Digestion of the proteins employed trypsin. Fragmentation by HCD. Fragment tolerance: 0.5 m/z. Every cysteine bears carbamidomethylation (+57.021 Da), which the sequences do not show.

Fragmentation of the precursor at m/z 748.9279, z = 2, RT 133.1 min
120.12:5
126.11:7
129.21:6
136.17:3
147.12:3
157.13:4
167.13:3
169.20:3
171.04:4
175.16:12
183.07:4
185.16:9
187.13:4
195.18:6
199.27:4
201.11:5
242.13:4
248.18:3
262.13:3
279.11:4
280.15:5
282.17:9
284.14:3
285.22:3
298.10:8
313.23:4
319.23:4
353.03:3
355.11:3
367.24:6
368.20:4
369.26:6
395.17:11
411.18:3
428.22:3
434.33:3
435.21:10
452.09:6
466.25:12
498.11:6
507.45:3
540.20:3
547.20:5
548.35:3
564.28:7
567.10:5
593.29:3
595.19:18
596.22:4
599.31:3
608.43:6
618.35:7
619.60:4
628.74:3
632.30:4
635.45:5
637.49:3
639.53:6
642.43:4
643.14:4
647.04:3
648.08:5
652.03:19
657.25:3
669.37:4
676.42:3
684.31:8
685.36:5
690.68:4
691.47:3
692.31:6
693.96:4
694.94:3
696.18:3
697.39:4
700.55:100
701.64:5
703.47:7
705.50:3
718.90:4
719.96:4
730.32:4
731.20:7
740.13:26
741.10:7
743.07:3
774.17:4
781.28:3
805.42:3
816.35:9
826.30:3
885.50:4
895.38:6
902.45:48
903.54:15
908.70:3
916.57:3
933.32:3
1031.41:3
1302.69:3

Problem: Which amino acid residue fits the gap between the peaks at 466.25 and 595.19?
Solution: gap=128.94; residue=glutamate (E); residue mass=129.04

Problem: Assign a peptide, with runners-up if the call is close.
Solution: {"PPSLAEPLKELFR": "almost certain"}

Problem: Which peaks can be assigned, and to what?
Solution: 700.55 -> y12++ | 902.45 -> y7+ | 740.13 -> precursor-H2O++ | 652.03 -> y11++ | 595.19 -> b6+ | 903.54 -> y7+ isotope | 175.16 -> y1+ | 466.25 -> b5+ | 395.17 -> b4+ | 435.21 -> y3+ | 282.17 -> b3+ | 564.28 -> y4+ | 367.24 -> a4+ | 195.18 -> b2+ | 120.12 -> F immonium | 596.22 -> b6+ isotope | 885.50 -> y7-NH3+ | 916.57 -> b9-NH3+ | 1302.69 -> y11+ | 167.13 -> a2+

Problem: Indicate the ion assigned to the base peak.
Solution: The annotation at m/z 700.55 is y12++, which stands for the last 12 residues (PSLAEPLKELFR), charge 2+.

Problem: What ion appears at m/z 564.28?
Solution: The signal at m/z 564.28 corresponds to y4+, namely the last 4 residues (ELFR), charge 1+.